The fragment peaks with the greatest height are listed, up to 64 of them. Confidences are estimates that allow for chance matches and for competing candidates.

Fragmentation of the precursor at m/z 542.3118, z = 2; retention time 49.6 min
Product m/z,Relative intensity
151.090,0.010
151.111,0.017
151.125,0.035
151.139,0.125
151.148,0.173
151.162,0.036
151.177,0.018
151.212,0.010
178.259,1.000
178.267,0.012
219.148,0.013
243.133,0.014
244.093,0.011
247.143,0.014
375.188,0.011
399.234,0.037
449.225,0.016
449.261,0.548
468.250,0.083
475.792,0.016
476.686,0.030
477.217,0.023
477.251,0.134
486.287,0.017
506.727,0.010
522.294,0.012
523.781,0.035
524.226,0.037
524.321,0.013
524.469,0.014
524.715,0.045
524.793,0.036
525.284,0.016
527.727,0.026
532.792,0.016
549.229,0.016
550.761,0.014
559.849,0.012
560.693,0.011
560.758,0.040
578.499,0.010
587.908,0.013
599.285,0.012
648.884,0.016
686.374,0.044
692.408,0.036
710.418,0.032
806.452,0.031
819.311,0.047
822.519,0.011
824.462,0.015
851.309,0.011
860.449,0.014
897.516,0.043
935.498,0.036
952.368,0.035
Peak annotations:
243.133	b2 +EL
399.234	b3 +R
710.418	b6 +PTL
824.462	b7 +N
477.251	b8^2 +E
692.408	b6-H2O
806.452	b7-H2O
935.498	b8-H2O
468.250	b8-H2O^2
Possible identities: {"ELRPTLNEL-(-0.98)": "90%"}
Elemental formula: C47H82N14O15 | Calculated mass: 1082.6084 Da | Backbone bonds with an ion: 5 of 8 | Stretches of unproven order: E1-L2, P4-L6

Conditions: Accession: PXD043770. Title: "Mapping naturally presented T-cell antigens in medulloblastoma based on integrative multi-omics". This sample is of Homo sapiens origin. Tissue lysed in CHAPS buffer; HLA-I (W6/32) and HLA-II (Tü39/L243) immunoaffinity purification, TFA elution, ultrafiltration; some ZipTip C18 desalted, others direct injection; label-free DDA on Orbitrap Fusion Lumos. No protease step here; the peptides were measured undigested. Spectra were acquired by CID fragmentation; the instrument was Orbitrap Fusion Lumos.